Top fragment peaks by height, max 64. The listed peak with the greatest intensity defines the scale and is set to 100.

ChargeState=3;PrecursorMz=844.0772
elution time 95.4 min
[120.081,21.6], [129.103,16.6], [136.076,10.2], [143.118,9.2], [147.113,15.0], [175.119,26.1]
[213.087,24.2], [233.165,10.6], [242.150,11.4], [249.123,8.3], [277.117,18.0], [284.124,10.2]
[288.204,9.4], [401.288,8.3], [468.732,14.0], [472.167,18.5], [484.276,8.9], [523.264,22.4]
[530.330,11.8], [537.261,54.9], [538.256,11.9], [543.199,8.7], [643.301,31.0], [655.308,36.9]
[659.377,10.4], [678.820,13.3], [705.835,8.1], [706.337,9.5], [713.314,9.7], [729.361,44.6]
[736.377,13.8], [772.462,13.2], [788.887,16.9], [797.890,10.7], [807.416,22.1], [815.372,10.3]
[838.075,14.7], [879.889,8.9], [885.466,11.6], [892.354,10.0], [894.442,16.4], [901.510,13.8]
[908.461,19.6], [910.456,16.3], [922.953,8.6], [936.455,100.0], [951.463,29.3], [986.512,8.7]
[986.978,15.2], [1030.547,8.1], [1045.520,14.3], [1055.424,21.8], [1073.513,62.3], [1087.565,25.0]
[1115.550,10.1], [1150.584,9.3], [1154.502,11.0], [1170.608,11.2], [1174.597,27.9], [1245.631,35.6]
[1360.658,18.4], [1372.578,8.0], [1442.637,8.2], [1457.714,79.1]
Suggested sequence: HRDEVVAEHPDASGEEIEELLR
Conf.: very high, 99%
Modified residues: none
Elemental formula: C106H168N32O40
Theoretical neutral mass: 2529.2096 Da
Error: +0.1 ppm
Share of listed intensity explained: 62%
Species: Homo sapiens
Ions assigned: 175.119 [y1], 213.087 [PD internal], 284.124 [PDA internal], 288.204 [y2], 401.288 [y3], 468.732 [b8²⁺], 530.330 [y4], 537.261 [b9²⁺], 643.301 [b11²⁺], 659.377 [y5], 678.820 [b12²⁺], 729.361 [y13²⁺], 736.377 [b6], 772.462 [y6], 788.887 [y14-H2O²⁺], 797.890 [y14²⁺], 807.416 [b7], 815.372 [b15²⁺], 838.075 [parent-H2O³⁺], 879.889 [b16²⁺], 908.461 [a8], 936.455 [b8], 1030.547 [y8], 1045.520 [a9], 1073.513 [b9], 1087.565 [y9], 1174.597 [y10], 1245.631 [y11], 1360.658 [y12], 1457.714 [y13]

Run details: The sample is from Homo sapiens. The sample: run type: fraction series; strain: HEK293; material: cells; dose: 250 µg peptide; fraction: 02. The protein sample was treated with trypsin for digestion. Fragmentation: HCD.